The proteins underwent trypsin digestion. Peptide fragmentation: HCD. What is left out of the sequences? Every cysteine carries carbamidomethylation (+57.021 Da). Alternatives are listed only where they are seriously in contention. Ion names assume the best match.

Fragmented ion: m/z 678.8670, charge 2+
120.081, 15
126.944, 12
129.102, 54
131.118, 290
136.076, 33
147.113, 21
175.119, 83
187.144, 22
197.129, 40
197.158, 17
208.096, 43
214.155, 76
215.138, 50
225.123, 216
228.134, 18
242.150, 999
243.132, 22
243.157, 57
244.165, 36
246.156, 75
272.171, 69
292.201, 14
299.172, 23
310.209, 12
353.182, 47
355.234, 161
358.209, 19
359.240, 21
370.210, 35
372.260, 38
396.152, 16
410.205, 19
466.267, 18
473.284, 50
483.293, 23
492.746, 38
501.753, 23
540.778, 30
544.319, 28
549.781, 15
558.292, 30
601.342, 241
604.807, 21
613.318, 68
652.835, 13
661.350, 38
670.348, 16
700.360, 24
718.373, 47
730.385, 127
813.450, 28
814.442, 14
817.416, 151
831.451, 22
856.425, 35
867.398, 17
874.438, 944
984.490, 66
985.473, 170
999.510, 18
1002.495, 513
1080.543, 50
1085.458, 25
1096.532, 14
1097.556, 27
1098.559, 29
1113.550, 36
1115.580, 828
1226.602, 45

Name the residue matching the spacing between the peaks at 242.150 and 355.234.
The difference is 113.084, which corresponds to leucine or isoleucine (L/I), residue mass 113.084.

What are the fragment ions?
y1 +R at 175.119, y2 +A at 246.156, y3 +I at 359.240, y4 +N at 473.284, y5 +A at 544.319, y6 +G at 601.342, y7 +E at 730.385, y8 +S at 817.416, y9 +G at 874.438, y10 +Q at 1002.495, y10(2+) at 501.753, y11 +L at 1115.580, y11(2+) at 558.292, b2 +LQ at 242.150, b3 +L at 355.234, b4 +Q at 483.293, y9-H2O at 856.425, y10-H2O at 984.490, y10-NH3 at 985.473, y10-H2O(2+) at 492.746, y11-NH3 at 1098.559, y11-NH3(2+) at 549.781, y12-NH3 at 1226.602, y12-H2O(2+) at 613.318, b2-NH3 at 225.123, b4-NH3 at 466.267, a2 at 214.155, precursor-NH3(2+) at 670.348, int NI at 228.134, int LQG at 299.172, int QLQ at 370.210

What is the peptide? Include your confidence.
LQLQGSEGANIAR
Certainty: 99%
Not ruled out: n/a

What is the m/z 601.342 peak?
Identity of m/z 601.342: y6 - the last 6 residues (GANIAR), charge 1+.

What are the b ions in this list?
b2, b3 and b4.